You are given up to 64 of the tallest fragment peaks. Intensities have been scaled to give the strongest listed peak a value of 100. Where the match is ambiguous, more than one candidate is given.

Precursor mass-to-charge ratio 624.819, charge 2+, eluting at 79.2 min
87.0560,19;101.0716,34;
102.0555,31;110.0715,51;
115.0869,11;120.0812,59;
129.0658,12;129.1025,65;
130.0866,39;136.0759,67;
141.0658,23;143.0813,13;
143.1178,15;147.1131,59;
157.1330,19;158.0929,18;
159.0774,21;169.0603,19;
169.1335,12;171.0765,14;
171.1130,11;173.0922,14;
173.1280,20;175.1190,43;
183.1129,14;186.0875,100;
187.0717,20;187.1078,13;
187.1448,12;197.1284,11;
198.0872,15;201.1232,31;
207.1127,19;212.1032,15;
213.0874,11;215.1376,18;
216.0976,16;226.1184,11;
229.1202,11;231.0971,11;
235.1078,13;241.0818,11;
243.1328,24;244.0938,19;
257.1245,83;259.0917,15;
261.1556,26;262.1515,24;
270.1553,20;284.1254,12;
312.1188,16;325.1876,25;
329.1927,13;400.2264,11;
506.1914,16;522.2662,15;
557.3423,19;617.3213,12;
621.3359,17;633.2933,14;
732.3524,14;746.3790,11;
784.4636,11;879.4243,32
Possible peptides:
- ANAIFDQDLNK (0.99)
Elemental formula: C54H85N15O19; Theoretical neutral mass: 1247.6146 Da; Intensity explained: 40%; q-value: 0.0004; Protein: DNA-directed RNA polymerase subunit (rpoa-1, G5ED21); Residues: 437-447; Taxon: Caenorhabditis elegans; Neutral mass: 1247.623 Da; Stretches of unproven order: A1-N2, Q7-L9
What each peak is: 87.0560 Imm-N, 101.0716 Imm-Q, 120.0812 Imm-F, 129.1025 y1-H2O, 130.0866 y1-NH3, 147.1131 y1, 158.0929 a2, 169.0603 b2-NH3, 186.0875 b2, 257.1245 b3, 261.1556 y2, 506.1914 internal FDQD, 617.3213 y5, 732.3524 y6, 879.4243 y7

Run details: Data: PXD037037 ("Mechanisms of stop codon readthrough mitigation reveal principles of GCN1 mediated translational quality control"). Species in the dataset: Caenorhabditis elegans and Homo sapiens. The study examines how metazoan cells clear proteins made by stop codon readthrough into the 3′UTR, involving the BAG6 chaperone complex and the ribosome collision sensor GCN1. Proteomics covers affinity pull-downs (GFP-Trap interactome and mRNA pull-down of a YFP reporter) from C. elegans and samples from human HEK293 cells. Protein digestion was performed with trypsin. Data were collected with HCD fragmentation on Q Exactive HF.